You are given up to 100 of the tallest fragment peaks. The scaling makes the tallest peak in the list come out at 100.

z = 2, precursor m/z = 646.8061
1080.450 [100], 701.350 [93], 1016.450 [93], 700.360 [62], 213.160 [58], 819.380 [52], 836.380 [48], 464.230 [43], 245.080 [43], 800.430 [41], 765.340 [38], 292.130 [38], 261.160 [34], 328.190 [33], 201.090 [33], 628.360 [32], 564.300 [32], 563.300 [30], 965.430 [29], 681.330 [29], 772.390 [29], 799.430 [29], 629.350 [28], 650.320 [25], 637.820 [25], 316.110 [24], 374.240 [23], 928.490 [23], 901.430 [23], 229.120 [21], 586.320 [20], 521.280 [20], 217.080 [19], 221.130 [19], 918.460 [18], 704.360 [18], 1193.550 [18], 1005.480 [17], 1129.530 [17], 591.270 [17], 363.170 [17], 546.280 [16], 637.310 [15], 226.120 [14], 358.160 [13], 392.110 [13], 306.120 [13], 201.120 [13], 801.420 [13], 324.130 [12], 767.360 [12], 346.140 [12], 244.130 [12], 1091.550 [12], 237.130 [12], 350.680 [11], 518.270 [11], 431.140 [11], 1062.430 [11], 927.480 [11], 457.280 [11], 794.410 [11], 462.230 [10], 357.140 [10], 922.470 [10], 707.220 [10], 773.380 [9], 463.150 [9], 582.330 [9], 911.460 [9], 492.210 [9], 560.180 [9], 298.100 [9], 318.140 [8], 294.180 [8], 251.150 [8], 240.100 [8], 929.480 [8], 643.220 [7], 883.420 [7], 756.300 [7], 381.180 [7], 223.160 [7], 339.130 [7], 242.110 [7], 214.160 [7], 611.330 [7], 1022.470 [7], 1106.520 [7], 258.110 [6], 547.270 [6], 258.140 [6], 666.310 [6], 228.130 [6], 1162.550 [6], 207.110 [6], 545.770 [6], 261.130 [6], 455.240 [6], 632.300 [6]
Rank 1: VLDEADEM[Oxidation]LNK - high, 99%
Monoisotopic mass: 1291.5966 Da; Cleavages seen: 9 of 10; Species: Rattus norvegicus; Specificity: one end was not made by the enzyme
Peak labels: 261.160 -> y2, 374.240 -> y3, 521.280 -> y4, 650.320 -> y5, 765.340 -> y6, 836.380 -> y7, 965.430 -> y8, 1080.450 -> y9, 1193.550 -> y10, 213.160 -> b2, 328.190 -> b3, 244.130 -> y2-17, 457.280 -> y4-64, 586.320 -> y5-64, 632.300 -> y5-18, 701.350 -> y6-64, 772.390 -> y7-64, 901.430 -> y8-64, 1016.450 -> y9-64, 1062.430 -> y9-18, 358.160 -> internal LDE, 431.140 -> internal DEAD, 463.150 -> internal ADEM[Oxidation]

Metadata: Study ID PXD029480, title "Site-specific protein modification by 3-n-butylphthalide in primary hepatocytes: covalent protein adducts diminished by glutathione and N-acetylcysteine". Taxonomy: Rattus norvegicus. Protein digestion was performed with trypsin. MS instrument: Q Exactive HF-X.